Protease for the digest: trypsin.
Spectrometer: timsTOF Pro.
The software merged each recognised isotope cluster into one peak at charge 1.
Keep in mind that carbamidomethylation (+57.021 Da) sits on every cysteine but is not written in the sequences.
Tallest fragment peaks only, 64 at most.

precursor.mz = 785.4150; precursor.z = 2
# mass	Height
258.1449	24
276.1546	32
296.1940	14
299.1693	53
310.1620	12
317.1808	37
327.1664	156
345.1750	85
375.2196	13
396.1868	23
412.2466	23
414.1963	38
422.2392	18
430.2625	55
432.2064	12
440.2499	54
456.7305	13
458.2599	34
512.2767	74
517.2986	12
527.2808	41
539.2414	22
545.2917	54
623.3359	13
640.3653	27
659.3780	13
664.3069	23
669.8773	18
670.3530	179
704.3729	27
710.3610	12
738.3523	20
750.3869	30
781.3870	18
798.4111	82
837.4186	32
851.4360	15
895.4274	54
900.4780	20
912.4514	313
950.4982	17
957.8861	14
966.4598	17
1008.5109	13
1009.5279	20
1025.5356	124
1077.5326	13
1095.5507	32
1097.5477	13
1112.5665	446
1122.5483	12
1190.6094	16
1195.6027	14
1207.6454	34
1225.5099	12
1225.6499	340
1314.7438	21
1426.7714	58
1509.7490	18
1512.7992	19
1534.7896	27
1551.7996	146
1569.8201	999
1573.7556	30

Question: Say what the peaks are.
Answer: [(258.1449, "y2-H2O"), (276.1546, "y2"), (317.1808, "a4"), (327.1664, "b4-H2O"), (345.1750, "b4"), (375.2196, "y3"), (430.2625, "a5"), (440.2499, "b5-H2O"), (456.7305, "y8^2"), (458.2599, "b5"), (512.2767, "y4"), (517.2986, "a6"), (527.2808, "b6-H2O"), (545.2917, "b6"), (640.3653, "b7-H2O"), (669.8773, "y12^2"), (670.3530, "y6"), (781.3870, "y7-NH3"), (798.4111, "y7"), (895.4274, "y8-NH3"), (900.4780, "b9"), (912.4514, "y8"), (1008.5109, "y9-NH3"), (1025.5356, "y9"), (1095.5507, "y10-NH3"), (1112.5665, "y10"), (1195.6027, "b12"), (1207.6454, "y11-H2O"), (1225.6499, "y11"), (1512.7992, "y14"), (1569.8201, "precursor")]

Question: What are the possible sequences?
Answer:
#1 GSSIISLNQGTHVEK, probability 99%